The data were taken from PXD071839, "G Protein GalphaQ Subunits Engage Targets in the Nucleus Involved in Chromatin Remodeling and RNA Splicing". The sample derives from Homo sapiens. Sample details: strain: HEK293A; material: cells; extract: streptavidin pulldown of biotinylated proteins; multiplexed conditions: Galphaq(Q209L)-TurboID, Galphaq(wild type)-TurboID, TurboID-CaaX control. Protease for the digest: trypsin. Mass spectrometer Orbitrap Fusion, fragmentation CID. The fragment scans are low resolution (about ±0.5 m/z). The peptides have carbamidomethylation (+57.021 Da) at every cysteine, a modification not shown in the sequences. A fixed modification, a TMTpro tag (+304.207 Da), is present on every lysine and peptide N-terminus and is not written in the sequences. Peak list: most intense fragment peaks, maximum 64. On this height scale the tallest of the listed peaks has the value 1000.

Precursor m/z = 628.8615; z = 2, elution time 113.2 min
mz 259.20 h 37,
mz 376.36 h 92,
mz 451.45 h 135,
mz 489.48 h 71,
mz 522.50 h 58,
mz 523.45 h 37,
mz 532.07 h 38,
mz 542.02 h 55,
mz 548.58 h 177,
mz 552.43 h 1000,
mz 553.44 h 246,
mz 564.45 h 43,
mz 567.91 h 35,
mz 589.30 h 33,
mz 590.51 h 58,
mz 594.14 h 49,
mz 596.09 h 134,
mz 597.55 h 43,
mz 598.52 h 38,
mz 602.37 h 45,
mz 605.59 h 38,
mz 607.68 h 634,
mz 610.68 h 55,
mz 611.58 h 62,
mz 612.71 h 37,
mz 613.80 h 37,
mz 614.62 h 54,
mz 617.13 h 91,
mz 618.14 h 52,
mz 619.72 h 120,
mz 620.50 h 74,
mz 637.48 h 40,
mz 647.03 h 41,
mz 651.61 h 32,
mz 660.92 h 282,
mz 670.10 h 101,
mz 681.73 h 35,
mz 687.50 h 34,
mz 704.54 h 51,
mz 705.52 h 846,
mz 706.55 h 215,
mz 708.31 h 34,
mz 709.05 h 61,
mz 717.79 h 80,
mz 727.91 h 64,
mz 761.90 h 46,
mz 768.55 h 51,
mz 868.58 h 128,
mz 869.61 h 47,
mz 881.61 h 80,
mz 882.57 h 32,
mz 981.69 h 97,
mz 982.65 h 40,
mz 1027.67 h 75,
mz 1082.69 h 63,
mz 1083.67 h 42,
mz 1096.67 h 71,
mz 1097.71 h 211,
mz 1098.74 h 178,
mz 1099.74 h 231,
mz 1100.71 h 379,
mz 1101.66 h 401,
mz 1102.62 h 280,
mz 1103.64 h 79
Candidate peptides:
1) ALTDYITR (0.99)
Calculated monoisotopic mass: 1255.7097 Da | Precursor mass error: -1.0 ppm | Explained intensity: 41% | Protein match: A-kinase anchor protein 9 (AKAP9, Q99996) | Location: 3875-3882 | Observed mass: 1255.708 Da | Order taken from the database: none
Fragment annotation:
y4	552.43
b4	705.52
y4 iso1	553.44
b4 iso1	706.55
b5	868.58
prec-H2O++	619.72
b6	981.69
b1	376.36
y7	881.61
b2	489.48
b7	1082.69
b3	590.51
y6	768.55
b5 iso1	869.61
b7 iso1	1083.67
b6 iso1	982.65
y2-NH3	259.20
b4-H2O	687.50
y7 iso1	882.57